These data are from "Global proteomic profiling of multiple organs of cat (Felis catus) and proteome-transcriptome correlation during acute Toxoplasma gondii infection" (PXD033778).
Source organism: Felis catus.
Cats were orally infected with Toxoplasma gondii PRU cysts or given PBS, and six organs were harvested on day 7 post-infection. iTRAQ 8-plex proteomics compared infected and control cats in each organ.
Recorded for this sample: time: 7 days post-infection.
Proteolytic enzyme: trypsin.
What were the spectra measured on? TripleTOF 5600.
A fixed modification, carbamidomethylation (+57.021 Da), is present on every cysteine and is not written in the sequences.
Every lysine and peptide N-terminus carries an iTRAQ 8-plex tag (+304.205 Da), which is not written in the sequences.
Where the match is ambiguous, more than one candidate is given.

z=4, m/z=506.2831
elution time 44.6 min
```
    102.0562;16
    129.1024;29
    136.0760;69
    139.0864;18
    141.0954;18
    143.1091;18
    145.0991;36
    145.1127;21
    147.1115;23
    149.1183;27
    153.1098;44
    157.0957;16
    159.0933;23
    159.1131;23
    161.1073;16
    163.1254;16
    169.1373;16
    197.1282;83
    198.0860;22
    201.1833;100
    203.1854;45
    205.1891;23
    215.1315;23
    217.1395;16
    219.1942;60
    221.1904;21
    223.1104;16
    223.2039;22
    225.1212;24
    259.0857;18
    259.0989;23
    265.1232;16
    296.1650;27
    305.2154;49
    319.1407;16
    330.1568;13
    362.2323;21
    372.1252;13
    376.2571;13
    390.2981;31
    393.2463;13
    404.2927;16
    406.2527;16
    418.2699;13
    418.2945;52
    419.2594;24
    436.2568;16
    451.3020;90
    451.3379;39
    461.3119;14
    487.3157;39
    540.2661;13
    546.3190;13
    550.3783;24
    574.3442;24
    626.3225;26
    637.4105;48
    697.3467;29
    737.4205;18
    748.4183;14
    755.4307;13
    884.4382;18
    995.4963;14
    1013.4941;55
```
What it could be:
* LSSYEEMLQSVK - 0.90
Chemical formula: C75[13C]14H148N20[15N]2O28S; Calculated mass: 2021.0965 Da; Mass error: +3.4 ppm; Explained intensity: 20%; Bond coverage: 4 of 11; Protein match: Exocyst complex component Sec3 PIP2-binding N-terminal domain-containing protein (EXOC1, A0ABI7W1P4); Location: 242-253; Organism: Felis catus; Measured neutral mass: 2021.103 Da
Fragment annotation:
| m/z | ion |
|---|---|
| 550.3783 | y2 |
| 637.4105 | y3 |
| 418.2945 | b1 |
| 1013.4941 | b6 |
| 487.3157 | b2-H2O |
| 574.3442 | b3-H2O |
| 995.4963 | b6-H2O |
| 390.2981 | a1 |
| 136.0760 | immonium Y |